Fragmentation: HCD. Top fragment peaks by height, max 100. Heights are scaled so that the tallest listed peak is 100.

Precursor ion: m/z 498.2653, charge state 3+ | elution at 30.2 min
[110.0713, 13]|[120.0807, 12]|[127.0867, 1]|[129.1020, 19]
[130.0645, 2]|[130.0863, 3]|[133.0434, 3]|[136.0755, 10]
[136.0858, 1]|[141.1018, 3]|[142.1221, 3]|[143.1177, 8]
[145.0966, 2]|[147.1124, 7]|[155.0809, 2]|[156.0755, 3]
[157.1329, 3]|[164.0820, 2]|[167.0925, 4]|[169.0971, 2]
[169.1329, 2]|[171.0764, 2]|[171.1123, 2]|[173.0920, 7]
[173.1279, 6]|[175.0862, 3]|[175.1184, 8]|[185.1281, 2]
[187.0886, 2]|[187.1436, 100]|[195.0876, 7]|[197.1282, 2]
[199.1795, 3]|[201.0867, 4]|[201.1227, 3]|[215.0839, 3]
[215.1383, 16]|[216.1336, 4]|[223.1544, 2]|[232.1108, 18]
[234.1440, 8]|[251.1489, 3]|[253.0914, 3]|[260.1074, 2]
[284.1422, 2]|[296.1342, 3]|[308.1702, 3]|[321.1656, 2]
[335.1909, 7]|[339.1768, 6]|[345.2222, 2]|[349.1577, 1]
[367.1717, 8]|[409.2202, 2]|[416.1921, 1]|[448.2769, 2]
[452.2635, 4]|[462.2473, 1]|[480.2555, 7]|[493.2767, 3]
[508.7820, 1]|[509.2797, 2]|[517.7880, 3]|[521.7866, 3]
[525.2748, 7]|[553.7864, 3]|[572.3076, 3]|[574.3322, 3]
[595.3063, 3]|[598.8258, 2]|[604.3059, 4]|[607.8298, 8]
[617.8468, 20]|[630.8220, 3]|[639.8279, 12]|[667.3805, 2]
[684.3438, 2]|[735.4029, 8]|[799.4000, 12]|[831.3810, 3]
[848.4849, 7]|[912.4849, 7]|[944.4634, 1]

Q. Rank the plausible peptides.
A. TLATGHLGFM(+15.99)ITSK 99%

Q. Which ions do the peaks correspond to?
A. 110.0713: imm H | 120.0807: imm F | 129.1020: y(1)-18 | 130.0863: y(1)-17 | 143.1177: internal LG-28 | 145.0966: internal AT-28 | 147.1124: y(1) | 155.0809: internal AT-18 | 157.1329: internal LA-28 | 167.0925: internal GH-28 | 171.1123: internal LG | 173.0920: internal AT | 185.1281: internal LA | 187.1436: a(2) | 195.0876: internal GH | 197.1282: b(2)-18 | 215.1383: b(2) | 216.1336: y(2)-18 | 223.1544: internal HL-28 | 234.1440: y(2) | 251.1489: internal HL | 296.1342: internal TGH | 308.1702: internal GHL | 335.1909: y(3) | 367.1717: internal ATGH | 409.2202: internal TGHL | 448.2769: y(4) | 493.2767: y(9)-64^2 | 521.7866: y(10)-64^2 | 525.2748: y(9)^2 | 553.7864: y(10)^2 | 572.3076: y(11)-64^2 | 595.3063: y(5) | 604.3059: y(11)^2 | 607.8298: y(12)-64^2 | 630.8220: y(12)-18^2 | 639.8279: y(12)^2 | 735.4029: y(7)-64 | 799.4000: y(7) | 848.4849: y(8)-64 | 912.4849: y(8)

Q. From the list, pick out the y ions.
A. y1, y2, y3, y4, y5, y7, y8, y9, y10, y11 and y12.

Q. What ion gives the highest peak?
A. Peak at m/z 187.1436, assigned a(2): the first 2 residues (TL), charge 1+, minus CO.

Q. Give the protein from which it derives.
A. FRAS1-related extracellular matrix protein 2 (FREM2, Q5SZK8), residues 1669 to 1682.

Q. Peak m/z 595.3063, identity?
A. m/z 595.3063 is identified as y(5), representing the last 5 residues (MITSK), charge 1+.